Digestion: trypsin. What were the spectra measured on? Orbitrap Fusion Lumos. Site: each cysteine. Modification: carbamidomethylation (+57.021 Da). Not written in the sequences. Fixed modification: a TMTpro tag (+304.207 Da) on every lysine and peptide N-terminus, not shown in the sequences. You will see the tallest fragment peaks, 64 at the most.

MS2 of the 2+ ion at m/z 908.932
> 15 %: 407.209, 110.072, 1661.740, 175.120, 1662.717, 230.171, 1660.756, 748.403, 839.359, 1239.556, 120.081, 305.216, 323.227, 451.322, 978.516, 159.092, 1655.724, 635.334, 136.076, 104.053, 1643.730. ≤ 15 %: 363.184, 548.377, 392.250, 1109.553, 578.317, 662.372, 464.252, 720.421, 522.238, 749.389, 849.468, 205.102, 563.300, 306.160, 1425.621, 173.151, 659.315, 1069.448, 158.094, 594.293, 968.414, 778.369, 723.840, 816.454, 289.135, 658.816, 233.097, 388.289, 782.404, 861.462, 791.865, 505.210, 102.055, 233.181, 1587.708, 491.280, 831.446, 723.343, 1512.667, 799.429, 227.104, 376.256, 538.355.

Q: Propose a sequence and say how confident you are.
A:
1. SGEGITEMWDTMR, 99%

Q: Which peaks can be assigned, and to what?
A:
m/z 175.12: y(1)
m/z 306.16: y(2)
m/z 407.21: y(3)
m/z 522.24: y(4)
m/z 839.36: y(6)
m/z 1069.45: y(8)
m/z 1239.56: y(10)
m/z 1425.62: y(12)
m/z 392.25: b(1)
m/z 578.32: b(3)
m/z 635.33: b(4)
m/z 849.47: b(6)
m/z 978.52: b(7)
m/z 1109.55: b(8)
m/z 158.09: y(1)-17
m/z 289.14: y(2)-17
m/z 505.21: y(4)-17
m/z 205.10: internal-TM-28
m/z 233.10: internal-TM
m/z 102.06: imm. E
m/z 104.05: imm. M
m/z 159.09: imm. W
m/z 305.22: tag ion